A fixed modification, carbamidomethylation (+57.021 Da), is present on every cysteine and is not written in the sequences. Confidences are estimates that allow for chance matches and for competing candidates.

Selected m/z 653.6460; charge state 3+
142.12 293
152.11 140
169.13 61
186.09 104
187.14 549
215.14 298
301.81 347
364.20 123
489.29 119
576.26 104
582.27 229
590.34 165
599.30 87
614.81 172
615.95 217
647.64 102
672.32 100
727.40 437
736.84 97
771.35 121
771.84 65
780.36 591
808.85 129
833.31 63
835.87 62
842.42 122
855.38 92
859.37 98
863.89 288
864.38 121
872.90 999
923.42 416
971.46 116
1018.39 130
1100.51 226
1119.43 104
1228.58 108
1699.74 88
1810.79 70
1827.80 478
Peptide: LTGQSEDKEEDHTWRK
Estimated confidence: 99%
Elemental formula: C82H127N25O31; Theoretical neutral mass: 1957.9130 Da; Mass error: +1.6 ppm; Matched intensity: 77%; Bond coverage: 12 of 15; Source protein: Heme haloperoxidase family profile domain-containing protein (SMACR_05111, A0A8S8ZRH4); Residues: 32-47; Protein's organism: Sordaria macrospora; Precursor neutral mass: 1957.916 Da
Fragment annotation: internal GQ = 186.09; a2 = 187.14; b2 = 215.14; y5²⁺ = 364.20; y3 = 489.29; y14³⁺ = 582.27; y4 = 590.34; y9²⁺ = 614.81; y15³⁺ = 615.95; precursor-H2O³⁺ = 647.64; y10²⁺ = 672.32; y5 = 727.40; y11²⁺ = 736.84; y12-H2O²⁺ = 771.35; y12-NH3²⁺ = 771.84; y12²⁺ = 780.36; y13-NH3²⁺ = 835.87; y6 = 842.42; y14-H2O²⁺ = 863.89; y14-NH3²⁺ = 864.38; y14²⁺ = 872.90; y15²⁺ = 923.42; y7 = 971.46; y8 = 1100.51; y15-H2O = 1827.80

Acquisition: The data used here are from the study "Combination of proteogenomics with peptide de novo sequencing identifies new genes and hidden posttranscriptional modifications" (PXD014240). The material is from Sordaria macrospora. The sample: strain: R19027 (wild type); genotype: wild type; genome: PRJNA391581; material: mycelium; time: 7 days; medium: BMM liquid medium; method: trypsin digestion, pH 8. Cleavage enzyme: trypsin.